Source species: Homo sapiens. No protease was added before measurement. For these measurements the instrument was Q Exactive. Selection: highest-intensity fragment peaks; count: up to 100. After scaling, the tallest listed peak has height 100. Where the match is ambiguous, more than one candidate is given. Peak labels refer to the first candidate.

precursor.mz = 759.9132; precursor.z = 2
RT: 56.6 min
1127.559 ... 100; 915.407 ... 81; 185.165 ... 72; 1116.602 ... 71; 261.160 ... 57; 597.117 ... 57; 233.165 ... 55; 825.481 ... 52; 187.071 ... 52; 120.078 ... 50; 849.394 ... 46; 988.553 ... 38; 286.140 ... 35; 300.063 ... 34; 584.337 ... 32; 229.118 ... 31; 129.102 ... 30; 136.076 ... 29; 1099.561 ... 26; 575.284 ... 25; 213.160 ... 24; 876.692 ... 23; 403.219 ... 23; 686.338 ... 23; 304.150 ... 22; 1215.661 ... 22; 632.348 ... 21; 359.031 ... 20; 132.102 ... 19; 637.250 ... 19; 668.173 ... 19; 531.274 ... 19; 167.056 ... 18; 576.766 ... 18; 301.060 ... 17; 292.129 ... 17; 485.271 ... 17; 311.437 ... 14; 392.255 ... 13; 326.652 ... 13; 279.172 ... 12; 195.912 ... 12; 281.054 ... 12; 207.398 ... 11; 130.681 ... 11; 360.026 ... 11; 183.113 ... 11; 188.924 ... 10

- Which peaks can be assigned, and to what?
  304.150 y3, 403.219 y4, 531.274 y5, 485.271 b4, 584.337 b5, 825.481 b7, 988.553 b8, 1116.602 b9, 1215.661 b10, 229.118 y2-18, 286.140 y3-18, 1099.561 b9-17, 136.076 imm(Y)

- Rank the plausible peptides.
  KNELVQLYQVGEV (99%)

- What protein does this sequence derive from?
  Beta-1,4-glucuronyltransferase 1 (B4GAT1, O43505), residues 272 to 284.

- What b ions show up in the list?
  b4, b5, b7, b8, b9 and b10.

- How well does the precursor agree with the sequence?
  Referenced to the computed m/z of 759.9118, the error is +1.9 ppm.

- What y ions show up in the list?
  y3, y4 and y5.